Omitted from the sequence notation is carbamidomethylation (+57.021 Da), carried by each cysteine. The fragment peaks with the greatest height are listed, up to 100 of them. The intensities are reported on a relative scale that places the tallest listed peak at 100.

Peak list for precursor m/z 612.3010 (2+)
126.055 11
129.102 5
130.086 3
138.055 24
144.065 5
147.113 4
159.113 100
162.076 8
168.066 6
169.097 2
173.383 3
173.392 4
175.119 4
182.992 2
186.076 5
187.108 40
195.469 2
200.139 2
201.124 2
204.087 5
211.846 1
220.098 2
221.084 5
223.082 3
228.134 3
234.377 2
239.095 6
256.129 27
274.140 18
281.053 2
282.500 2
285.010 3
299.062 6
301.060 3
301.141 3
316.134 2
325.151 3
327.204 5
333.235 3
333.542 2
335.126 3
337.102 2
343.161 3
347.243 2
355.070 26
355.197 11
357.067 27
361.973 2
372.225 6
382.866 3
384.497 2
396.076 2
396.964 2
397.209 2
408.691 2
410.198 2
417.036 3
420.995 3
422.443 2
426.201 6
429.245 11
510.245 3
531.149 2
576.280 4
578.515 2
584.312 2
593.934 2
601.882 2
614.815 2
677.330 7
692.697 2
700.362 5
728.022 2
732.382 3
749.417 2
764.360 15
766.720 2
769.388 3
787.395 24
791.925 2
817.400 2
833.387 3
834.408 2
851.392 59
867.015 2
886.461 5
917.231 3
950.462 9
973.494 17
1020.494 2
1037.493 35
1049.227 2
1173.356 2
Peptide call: SVSVSSTM(ox)GPGAK
Probability: 99%
Lower-ranked matches: none
Mods: oxidation on M8
Elemental formula: C49H86N14O20S
Intensity explained: 61%
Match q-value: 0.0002
Ions assigned:
- y1-18, 129.10
- y1-17, 130.09
- y1, 147.11
- a2, 159.11
- b2-18, 169.10
- b2, 187.11
- y2-18, 200.14
- y2-17, 201.12
- b3-18, 256.13
- b3, 274.14
- b4-18, 355.20
- y4, 372.23
- y9^2, 426.20
- y5, 429.25
- y11-18^2, 510.25
- y6, 576.28
- y7, 677.33
- y8-64, 700.36
- y8, 764.36
- y9-64, 787.40
- y9-18, 833.39
- y9, 851.39
- y10-64, 886.46
- y10, 950.46
- y11-64, 973.49
- y11, 1037.49

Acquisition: Label-free metaproteomics of stool microbes from healthy volunteers and ulcerative colitis patients, run in parallel with 16S rRNA sequencing, to find proteins differing between the groups. A subset of samples was also enriched with a biotinylated fluorophosphonate probe to profile active serine hydrolases. The sample: organism: human gut microbiota; material: fecal microbes (stool). Proteolytic enzyme: trypsin. Instrument used: Orbitrap Fusion. Fragmentation used: HCD.